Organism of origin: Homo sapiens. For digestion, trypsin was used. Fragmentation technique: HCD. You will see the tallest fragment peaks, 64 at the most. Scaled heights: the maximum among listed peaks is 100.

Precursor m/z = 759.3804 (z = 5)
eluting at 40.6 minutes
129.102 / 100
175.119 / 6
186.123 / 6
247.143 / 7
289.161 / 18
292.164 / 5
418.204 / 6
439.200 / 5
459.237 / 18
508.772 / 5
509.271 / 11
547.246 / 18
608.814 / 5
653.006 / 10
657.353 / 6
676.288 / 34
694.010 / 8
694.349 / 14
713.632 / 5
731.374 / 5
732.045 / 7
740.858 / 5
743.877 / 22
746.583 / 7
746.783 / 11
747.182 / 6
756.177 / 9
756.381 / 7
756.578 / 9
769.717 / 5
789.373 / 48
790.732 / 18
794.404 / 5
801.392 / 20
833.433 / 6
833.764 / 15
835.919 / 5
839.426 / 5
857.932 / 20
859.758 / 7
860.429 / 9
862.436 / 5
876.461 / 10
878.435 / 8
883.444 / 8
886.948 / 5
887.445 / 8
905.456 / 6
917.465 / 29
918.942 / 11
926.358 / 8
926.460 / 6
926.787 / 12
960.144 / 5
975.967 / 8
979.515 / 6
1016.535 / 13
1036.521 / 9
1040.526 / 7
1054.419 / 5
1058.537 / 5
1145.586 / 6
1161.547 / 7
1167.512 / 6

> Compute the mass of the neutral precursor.
The m/z less the proton mass (1.00728), all multiplied by 5, is 3791.866 Da.

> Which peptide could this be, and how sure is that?
KYM[Oxidation]EENDQLKKGAAVDGGKLDVGNAEVKLEEENR (confident)

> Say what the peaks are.
y1 at 175.119, internal-KG at 186.123, y2 at 289.161, b2 at 292.164, y3 at 418.204, b3 at 439.200, y7 2+ at 459.237, y8 2+ at 508.772, y4 at 547.246, y10 2+ at 608.814, y18 3+ at 653.006, y5 at 676.288, y12 2+ at 694.349, b20 3+ at 731.374, b12 2+ at 740.858, y13 2+ at 743.877, precursor-CH4SO 5+ at 746.583, precursor-CH4SO 5+ M+1 at 746.783, b21 3+ at 769.717, y6 at 789.373, y23 3+ at 790.732, y14 2+ at 801.392, y24 3+ at 833.433, y24 3+ M+1 at 833.764, y15 2+ at 857.932, b24 3+ at 859.758, b25 3+ at 883.444, y7 at 917.465, b16 2+ at 918.942, b7 at 926.358, b26 3+ at 926.460, b26 3+ M+1 at 926.787, b18 2+ at 975.967, y8 at 1016.535, y19 2+ at 1036.521, b8 at 1054.419, y9 at 1145.586, b9 at 1167.512

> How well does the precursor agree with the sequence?
A theoretical m/z of 759.3800 puts the error at +0.5 ppm.